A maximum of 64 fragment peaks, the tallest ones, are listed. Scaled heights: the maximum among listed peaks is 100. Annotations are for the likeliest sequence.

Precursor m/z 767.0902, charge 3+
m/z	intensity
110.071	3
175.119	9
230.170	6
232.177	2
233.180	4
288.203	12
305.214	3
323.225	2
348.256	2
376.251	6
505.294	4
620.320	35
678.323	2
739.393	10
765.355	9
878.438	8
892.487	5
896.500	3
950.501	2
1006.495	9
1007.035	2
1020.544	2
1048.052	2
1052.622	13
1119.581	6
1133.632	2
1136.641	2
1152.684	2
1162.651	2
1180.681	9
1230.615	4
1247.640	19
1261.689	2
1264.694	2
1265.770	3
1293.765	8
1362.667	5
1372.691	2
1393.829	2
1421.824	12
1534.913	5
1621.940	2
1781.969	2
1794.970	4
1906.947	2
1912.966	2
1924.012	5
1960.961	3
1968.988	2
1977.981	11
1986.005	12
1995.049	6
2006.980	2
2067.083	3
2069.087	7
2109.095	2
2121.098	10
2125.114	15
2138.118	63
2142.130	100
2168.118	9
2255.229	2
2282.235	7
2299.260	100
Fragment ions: 175.119 (y1) | 288.203 (y2) | 678.323 (y5) | 765.355 (y6) | 878.438 (y7) | 1006.495 (y8) | 1119.581 (y9) | 1247.640 (y10) | 1362.667 (y11) | 1794.970 (y12) | 1924.012 (y13) | 376.251 (b1) | 505.294 (b2) | 1052.622 (b4) | 1180.681 (b5) | 1293.765 (b6) | 1421.824 (b7) | 1534.913 (b8) | 1621.940 (b9) | 1781.969 (b10) | 1230.615 (y10-17) | 1995.049 (b12-17) | 348.256 (a1) | 1152.684 (a5) | 1265.770 (a6) | 1393.829 (a7) | 2299.260 (precursor) | 305.214 (cleaved tag)
Candidate: [+304.2071]-AEK[+304.2071]DQLQLSC[+57.0215]TELR (99%)
Cleavages seen: 12 of 13; Residues the ladder does not order: T11-E12

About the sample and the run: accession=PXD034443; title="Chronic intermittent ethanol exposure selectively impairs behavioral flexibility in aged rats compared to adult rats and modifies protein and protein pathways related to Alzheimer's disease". Taxon: Rattus norvegicus. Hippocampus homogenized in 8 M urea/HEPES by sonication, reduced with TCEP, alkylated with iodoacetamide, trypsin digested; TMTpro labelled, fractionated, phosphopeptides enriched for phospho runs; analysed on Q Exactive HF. Sample details: material: hippocampus; time: aged (70 weeks old at start); tmt mix: ethanol gavage and water gavage rats; fraction: 23. Cleavage enzyme: trypsin. Tandem mass spectra were obtained on Q Exactive HF.